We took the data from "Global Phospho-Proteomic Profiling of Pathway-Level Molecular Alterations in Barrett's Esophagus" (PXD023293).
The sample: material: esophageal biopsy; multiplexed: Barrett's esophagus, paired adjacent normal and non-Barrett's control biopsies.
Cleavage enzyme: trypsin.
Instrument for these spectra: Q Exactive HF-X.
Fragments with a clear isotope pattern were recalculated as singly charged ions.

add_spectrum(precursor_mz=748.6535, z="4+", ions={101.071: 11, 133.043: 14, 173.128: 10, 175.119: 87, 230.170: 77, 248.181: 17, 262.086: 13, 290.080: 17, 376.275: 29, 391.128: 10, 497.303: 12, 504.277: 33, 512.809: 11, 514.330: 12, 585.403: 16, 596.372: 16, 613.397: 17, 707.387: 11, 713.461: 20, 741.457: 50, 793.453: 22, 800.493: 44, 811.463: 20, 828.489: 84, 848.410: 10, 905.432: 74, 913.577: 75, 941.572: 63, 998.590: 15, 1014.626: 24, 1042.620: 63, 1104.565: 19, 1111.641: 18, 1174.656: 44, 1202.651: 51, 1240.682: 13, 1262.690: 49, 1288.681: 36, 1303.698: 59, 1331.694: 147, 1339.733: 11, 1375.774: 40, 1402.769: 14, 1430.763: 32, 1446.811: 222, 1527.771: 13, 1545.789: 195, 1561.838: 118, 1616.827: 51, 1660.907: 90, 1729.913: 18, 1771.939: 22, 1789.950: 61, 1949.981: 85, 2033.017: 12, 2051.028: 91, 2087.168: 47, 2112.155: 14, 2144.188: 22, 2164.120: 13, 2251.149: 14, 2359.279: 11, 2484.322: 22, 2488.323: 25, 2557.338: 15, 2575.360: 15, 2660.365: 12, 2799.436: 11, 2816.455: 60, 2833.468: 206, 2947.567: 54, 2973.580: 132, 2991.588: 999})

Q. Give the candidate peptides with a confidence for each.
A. [TMT6plex]-RQVQSLTC[Carbamidomethyl]EVDALK[TMT6plex]GTNESLER (prob. 0.99)

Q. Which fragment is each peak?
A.
- y1, 175.12
- y4, 504.28
- y7, 848.41
- y8, 905.43
- y9, 1262.69
- y10, 1375.77
- y11, 1446.81
- y12, 1561.84
- y13, 1660.91
- y14, 1789.95
- y15, 1949.98
- y16, 2051.03
- y17, 2164.12
- y18, 2251.15
- b2, 514.33
- b3, 613.40
- b4, 741.46
- b5, 828.49
- b6, 941.57
- b7, 1042.62
- b8, 1202.65
- b9, 1331.69
- b10, 1430.76
- b11, 1545.79
- b12, 1616.83
- b13, 1729.91
- b14, 2087.17
- b15, 2144.19
- b17, 2359.28
- b18, 2488.32
- b19, 2575.36
- y14-H2O, 1771.94
- y16-H2O, 2033.02
- b2-NH3, 497.30
- b3-NH3, 596.37
- b5-NH3, 811.46
- b7-H2O²⁺, 512.81
- b11-H2O, 1527.77
- b19-H2O, 2557.34
- a3, 585.40
- a4, 713.46
- a5, 800.49
- a6, 913.58
- a7, 1014.63
- a8, 1174.66
- a9, 1303.70
- a10, 1402.77
- p, 2991.59
- internal-TC[Carbamidomethyl], 262.09
- internal-C[Carbamidomethyl]E, 290.08
- internal-TC[Carbamidomethyl]E, 391.13
- imm(Q), 101.07
- imm(C(cam)), 133.04
- whole tag, 230.17

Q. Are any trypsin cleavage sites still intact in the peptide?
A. Missed after R1 and K14; count 2.